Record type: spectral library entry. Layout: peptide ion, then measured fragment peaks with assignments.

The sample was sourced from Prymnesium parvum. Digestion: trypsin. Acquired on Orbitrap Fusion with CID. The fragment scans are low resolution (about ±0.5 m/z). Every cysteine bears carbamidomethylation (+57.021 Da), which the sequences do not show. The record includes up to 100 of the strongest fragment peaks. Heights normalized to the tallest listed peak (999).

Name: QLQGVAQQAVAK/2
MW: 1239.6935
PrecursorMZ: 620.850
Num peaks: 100
197.07 20
200.19 21 y2-H2O
214.26 29 a2
218.25 85 y2
225.15 20 b2-NH3
226.11 19
242.22 41 b2
243.15 20
279.01 34
294.18 24
317.25 59 y3
341.23 48
353.15 89 b3-NH3
370.22 70
388.35 35 y4
409.24 20 b4-H2O
410.18 147 b4-NH3
427.34 20 b4
457.25 69
458.24 60
464.16 29
481.34 187
482.31 47
491.18 31
500.29 62
500.84 46
507.75 24
508.35 23 b5-H2O
509.26 259 b5-NH3
509.66 22
510.25 45
514.26 70
516.43 59 y5
521.04 23
526.27 83 b5
552.27 36
556.80 19
557.34 437
558.37 130
569.44 21
572.23 20
580.34 97 b6-NH3
581.14 22
585.29 49
586.29 74
587.24 44
588.33 25
588.82 43
589.30 24
597.36 31 b6
598.32 21
603.30 130
603.83 51
604.36 27
611.58 53
611.89 999 prec-H2O^2
612.42 852
644.40 140 y6
645.51 29 y6 M+1
654.25 23
656.21 40
656.55 19
657.38 26
666.28 43
667.24 59
668.26 31
684.34 222
685.41 85
686.40 26
715.47 625 y7
716.42 185 y7 M+1
727.38 31
728.50 21
769.39 20
784.32 40
814.50 38 y8
828.44 41
833.31 22
871.49 195 y9
872.23 23
872.57 69
901.43 28
907.29 30
907.66 27
924.59 24 b9
962.37 46
963.35 29
999.61 105 y10
1000.60 48 y10 M+1
1006.58 95 b10-NH3
1007.47 34 b10-NH3 M+1
1023.49 45 b10
1024.59 26 b10 M+1
1026.50 29
1027.57 28
1077.53 26
1078.66 20
1094.36 21
1094.75 34
1095.47 24
Estimated confidence: secure

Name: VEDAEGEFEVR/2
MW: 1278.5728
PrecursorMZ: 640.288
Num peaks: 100
201.15 157 a2
229.15 252 b2
245.04 52
247.30 51
253.10 390
272.16 60
274.33 118 y2
300.25 62
313.22 51
316.03 82
344.17 270 b3
362.12 55
366.18 80
375.19 82
386.29 150 y3-NH3
387.22 87
403.24 210 y3
404.23 67 y3 M+1
415.12 215 b4
427.19 52
432.98 68
445.20 77
455.03 63
490.21 55
491.24 65
507.99 74
516.27 124 a5
516.79 83
524.06 66
526.09 164
533.24 52 y4-NH3
542.35 57
544.24 282 b5
544.99 82
547.24 52
550.29 424 y4
551.32 59 y4 M+1
560.35 63
574.35 67
576.29 64
583.25 63 b6-H2O
586.83 96
590.39 87
590.77 276 y10^2
591.29 213
601.16 122 b6
608.04 100
608.52 56
617.28 72
618.30 71
621.83 63
622.35 493
623.32 96
628.38 66
628.89 93
630.83 589
631.22 744 prec-H2O^2
631.62 310
634.02 95
662.16 91
679.32 185 y5
693.67 71
695.33 51
712.37 88 b7-H2O
728.26 63
730.22 353 b7
736.34 999 y6
736.87 82
737.29 51
756.26 52
776.33 70
830.35 56
865.45 445 y7
866.19 55
875.45 79
877.36 95 b8
895.24 54
895.67 92
896.42 63
936.46 217 y8
937.54 71 y8 M+1
938.54 108
963.42 67
966.58 63
1003.24 60
1006.31 51
1009.42 148
1009.83 95
1026.49 340
1027.24 138
1027.55 79
1032.44 75
1051.47 862 y9
1094.53 85
1105.46 119 b10
1132.54 111
1133.54 58
1141.52 258
1142.55 65
1177.38 69
Estimated confidence: secure

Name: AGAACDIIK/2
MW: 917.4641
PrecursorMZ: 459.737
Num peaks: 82
130.12 13
143.12 30
147.17 152 y1
155.03 229
159.11 23
172.14 16
175.20 14
185.19 11
200.15 377 b3
216.13 40
221.17 19
226.13 67
242.20 19
243.19 200 y2-NH3 or a4
246.16 29
260.20 155 y2
269.18 13
271.20 228 b4
288.23 16
295.20 17
301.24 76
303.12 12
311.24 14
324.72 10
329.18 105
330.23 15
360.21 73 y6^2
369.05 44
373.29 74 y3
375.26 28
386.11 13
393.68 10
395.73 983 y7^2
396.27 37
403.26 11
414.24 29
415.22 14
424.21 320 y8^2
429.26 12
431.14 72 b5
437.33 23
438.88 32
441.27 18
442.29 141
443.16 42
450.29 272
450.82 258 prec-H2O^2
453.41 17
476.25 201
477.23 30
488.34 145 y4
531.29 13
532.25 15
538.30 16
546.15 43 b6
588.32 12
589.37 180
590.35 52
594.34 24
594.83 20
631.37 34
641.26 28 b7-H2O
644.32 24
648.37 999 y5
659.30 128 b7
701.34 24 y6-H2O
702.41 17
704.27 18
706.32 12
718.92 24
719.44 960 y6
744.39 38 a8
754.34 32 b8-H2O
759.48 34
760.51 19
761.51 13
772.37 419 b8
773.13 15
786.30 12
790.02 19
790.53 354 y7
847.45 151 y8
Estimated confidence: secure

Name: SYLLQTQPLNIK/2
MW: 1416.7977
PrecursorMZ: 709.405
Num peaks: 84
223.11 76 a2
251.12 102 b2
252.16 11
260.26 81 y2
319.20 23
346.25 16
355.24 22
357.24 20 y3-NH3
363.79 14
364.21 225 b3
365.18 31 b3 M+1
374.26 117 y3
375.24 15 y3 M+1
449.30 29 a4
459.24 29 b4-H2O
461.22 17
462.21 15
471.27 16
477.27 182 b4
478.21 28 b4 M+1
487.37 18 y4
518.76 21
519.29 19
527.85 32 y9^2
528.34 13
560.37 20
562.30 12
567.36 30 y5-NH3
568.35 13 y5-NH3 M+1
575.40 29
575.95 29
577.35 16
578.31 21
584.43 999 y5
585.37 180 y5 M+1
587.29 40 b5-H2O
588.30 17
605.37 142 b5
606.36 22 b5 M+1
670.39 24
671.37 12
688.43 114 b6-H2O
689.37 53
691.87 44
692.43 46
694.51 53 y6-H2O
695.42 185 y6-NH3
696.43 46 y6-NH3 M+1
697.85 14
700.38 250 prec-H2O^2
700.89 232
701.45 33
723.39 13
796.48 11
798.41 22
799.39 23
813.50 333 y7
814.51 109 y7 M+1
816.47 154 b7-H2O
817.44 92
818.47 15
833.77 13
834.48 299 b7
835.46 93 b7 M+1
923.59 30 y8-H2O
924.55 35 y8-NH3
941.57 317 y8
942.57 121 y8 M+1
1026.54 20 b9-H2O
1027.54 20
1037.65 15
1044.61 90 b9
1045.61 34 b9 M+1
1054.63 136 y9
1055.66 66 y9 M+1
1140.68 16
1141.67 23 b10-NH3
1158.63 106 b10
1159.61 64 b10 M+1
1167.66 26 y10
1253.68 12
1254.70 16
1271.70 86 b11
1272.68 51 b11 M+1
Estimated confidence: secure

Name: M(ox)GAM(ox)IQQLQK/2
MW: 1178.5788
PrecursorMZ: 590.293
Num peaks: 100
175.11 56
200.12 105
212.10 60
213.11 93
215.18 157
225.03 89
228.03 57
231.12 72
232.17 176
233.04 99
239.14 98
243.09 92
244.19 86
257.24 60 y2-H2O
258.13 89 b3-H2O or y2-NH3
272.20 78
276.10 115 b3
278.09 85
304.23 76
312.24 94
326.21 196
329.16 61
331.27 75
372.26 57
376.25 77
388.26 164 y3
398.15 115
412.25 146
416.19 145
418.11 64
423.18 116 b4
437.22 85
444.29 195
451.20 114
455.36 241
460.24 130
461.30 112
462.27 138
469.10 123
469.51 62
477.20 279
490.31 69
490.73 78
492.25 97
498.37 60 y4-H2O
511.30 118
516.35 160 y4
517.31 73 y4 M+1
524.42 93
526.24 91
528.33 95
531.14 60
533.58 99
536.18 100 b5
538.24 65
546.37 94
553.04 71
554.28 93
555.18 250
556.49 163
558.23 637
562.31 60
563.26 77
564.18 82
565.20 58
568.28 88
572.28 999
572.93 174
573.31 271
580.73 315
581.30 979 prec-H2O^2
581.80 164
600.32 57
606.37 278
629.22 64
644.40 322 y5
667.29 113
677.25 60
697.44 122
705.17 67
707.37 367
712.28 58
717.91 69
720.47 125
722.39 61
729.05 73
757.61 74 y6
764.33 163
792.36 92 b7
836.32 88
836.62 105
884.35 189
887.40 59
904.64 97 y7
905.51 154 b8
937.47 387
980.72 211
1015.38 151
1016.23 80
1033.47 268 b9
Estimated confidence: secure

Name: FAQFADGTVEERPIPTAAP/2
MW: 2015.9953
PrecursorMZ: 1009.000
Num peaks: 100
341.12 155 y4-H2O
456.25 243 y5
494.19 71 b4
504.06 78
504.40 92
505.16 93
532.53 42
551.09 53
631.30 46
633.30 56
634.29 62
666.42 140 y7
747.23 65
757.22 102
760.25 42
781.43 57
790.79 58
791.85 48
796.27 46
802.61 61
812.34 43
819.99 55
820.49 73 b8-H2O
821.27 57
822.60 135 y8
823.32 54
838.34 53 b8
842.81 59
861.44 58
880.91 49
882.17 50
907.36 88
907.66 47
915.15 77
915.90 229 b17^2
916.49 159
919.61 63
920.82 79
931.98 44
937.44 84 b9
937.91 70
942.41 263
942.91 241
943.41 53
947.17 52
951.17 45
951.50 999 y9
952.00 683
952.42 56
970.08 43
973.59 68
975.56 61
976.54 60
978.48 96
978.98 43
979.68 56
984.46 44
990.45 51
991.09 208
991.54 64
991.96 71
999.96 189 prec-H2O^2
1000.42 98
1045.62 42
1045.94 52
1066.44 52 b10
1073.15 72
1080.59 244 y10
1120.49 57
1139.55 46
1160.54 49
1179.57 57 y11
1180.66 61
1188.47 147
1189.14 458
1195.35 65
1198.43 56
1238.62 69
1240.64 71
1247.77 59
1259.61 47
1320.10 187
1337.76 70 y13
1338.64 55 y13 M+1
1347.58 61
1348.63 90
1351.71 100 b12
1352.60 125
1366.51 52
1389.67 63
1452.65 44
1454.22 69
1493.54 45
1513.74 91
1523.76 67 y15
1561.28 48
1561.75 382 b14
1562.63 270 b14 M+1
1563.22 55
1671.83 54
Estimated confidence: secure